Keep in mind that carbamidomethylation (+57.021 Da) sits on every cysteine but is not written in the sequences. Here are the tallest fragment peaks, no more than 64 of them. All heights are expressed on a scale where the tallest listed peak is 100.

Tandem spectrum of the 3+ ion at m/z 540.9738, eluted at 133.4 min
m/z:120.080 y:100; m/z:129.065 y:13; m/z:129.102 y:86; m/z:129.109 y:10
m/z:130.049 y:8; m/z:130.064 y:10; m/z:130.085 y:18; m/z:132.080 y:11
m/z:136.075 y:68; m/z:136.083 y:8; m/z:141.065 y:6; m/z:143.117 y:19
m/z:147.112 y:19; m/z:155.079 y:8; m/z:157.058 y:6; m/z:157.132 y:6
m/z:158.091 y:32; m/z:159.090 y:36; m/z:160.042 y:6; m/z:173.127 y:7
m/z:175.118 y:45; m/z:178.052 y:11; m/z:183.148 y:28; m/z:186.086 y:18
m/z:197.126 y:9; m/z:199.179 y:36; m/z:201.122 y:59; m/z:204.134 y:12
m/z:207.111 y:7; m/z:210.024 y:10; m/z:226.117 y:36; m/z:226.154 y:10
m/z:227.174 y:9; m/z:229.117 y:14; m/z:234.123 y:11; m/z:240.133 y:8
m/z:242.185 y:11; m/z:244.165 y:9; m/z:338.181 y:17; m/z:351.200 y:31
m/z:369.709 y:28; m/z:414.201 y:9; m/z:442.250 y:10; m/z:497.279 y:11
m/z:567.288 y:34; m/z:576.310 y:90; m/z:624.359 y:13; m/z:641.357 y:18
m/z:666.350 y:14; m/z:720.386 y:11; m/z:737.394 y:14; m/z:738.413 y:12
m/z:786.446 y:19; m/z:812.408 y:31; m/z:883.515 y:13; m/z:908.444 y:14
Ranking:
* GQDIKVPPPLPQFGK	99%
Modifications: none; Formula: C76H121N19O20; Mass error: -2.4 ppm; Bonds covered: 9 of 14; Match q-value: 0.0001; Source protein: Creatine kinase S-type, mitochondrial (CKMT2, P17540); Residues: 404-418; Protein's organism: Homo sapiens; Residues the ladder does not order: G1-Q2, D3-V6, P9-L10
What each peak is: 147.112 = y1 | 204.134 = y2 | 351.200 = y3 | 240.133 = y4(2+) | 576.310 = y5 | 786.446 = y7 | 442.250 = y8(2+) | 186.086 = b2 | 641.357 = b6 | 738.413 = b7 | 369.709 = b7(2+) | 129.102 = y1-18 | 130.085 = y1-17 | 158.091 = a2 | 120.080 = imm F

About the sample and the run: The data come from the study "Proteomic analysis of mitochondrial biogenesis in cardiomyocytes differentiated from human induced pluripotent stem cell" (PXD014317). The study's record names Homo sapiens and Mus musculus. Sample details: material: iPSC-derived cardiomyocytes; time: day 115 of differentiation; extract: mitochondria-enriched protein extract. The proteins had been digested by trypsin. Which instrument? Q Exactive.